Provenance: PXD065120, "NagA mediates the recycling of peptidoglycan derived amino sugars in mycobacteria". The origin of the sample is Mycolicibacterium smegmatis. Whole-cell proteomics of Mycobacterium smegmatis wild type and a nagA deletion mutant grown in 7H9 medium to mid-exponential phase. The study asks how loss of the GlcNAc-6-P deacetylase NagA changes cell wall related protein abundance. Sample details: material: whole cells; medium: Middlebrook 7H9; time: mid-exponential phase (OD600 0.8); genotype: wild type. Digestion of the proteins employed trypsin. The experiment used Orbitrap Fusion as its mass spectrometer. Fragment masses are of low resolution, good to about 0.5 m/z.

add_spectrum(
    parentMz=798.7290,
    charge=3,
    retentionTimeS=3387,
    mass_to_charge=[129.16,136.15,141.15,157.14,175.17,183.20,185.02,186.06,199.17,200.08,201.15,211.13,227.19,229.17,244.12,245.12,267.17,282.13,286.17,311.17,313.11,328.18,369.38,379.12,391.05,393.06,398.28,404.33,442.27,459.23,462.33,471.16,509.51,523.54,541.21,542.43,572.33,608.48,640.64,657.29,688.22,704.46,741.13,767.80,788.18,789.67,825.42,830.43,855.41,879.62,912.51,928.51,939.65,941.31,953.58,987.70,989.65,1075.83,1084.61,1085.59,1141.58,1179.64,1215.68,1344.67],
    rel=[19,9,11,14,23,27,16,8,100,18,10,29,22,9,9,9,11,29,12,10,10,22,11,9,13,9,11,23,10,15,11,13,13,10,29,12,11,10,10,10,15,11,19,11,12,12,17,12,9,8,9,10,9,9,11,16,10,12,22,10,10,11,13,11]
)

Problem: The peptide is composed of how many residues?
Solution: Number of residues: 20.

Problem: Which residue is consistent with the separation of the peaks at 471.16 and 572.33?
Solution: A difference of 101.17 is observed; it matches threonine (T), residue mass 101.05.

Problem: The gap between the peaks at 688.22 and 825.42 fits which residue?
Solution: They sit 137.20 apart, and that matches histidine (H) (residue mass 137.06).

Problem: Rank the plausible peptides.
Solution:
  IIEDTLVEHELNYHFHEGAK | 0.99

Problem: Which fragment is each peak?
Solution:
y1-H2O	129.16
immonium Y	136.15
a2	199.17
b2	227.19
a3	328.18
y4	404.33
b4	471.16
y5	541.21
b5	572.33
y10²⁺ or y15³⁺	608.48
y6	688.22
y7	825.42
y14²⁺	855.41
b10	1179.64
y10	1215.68
y11	1344.67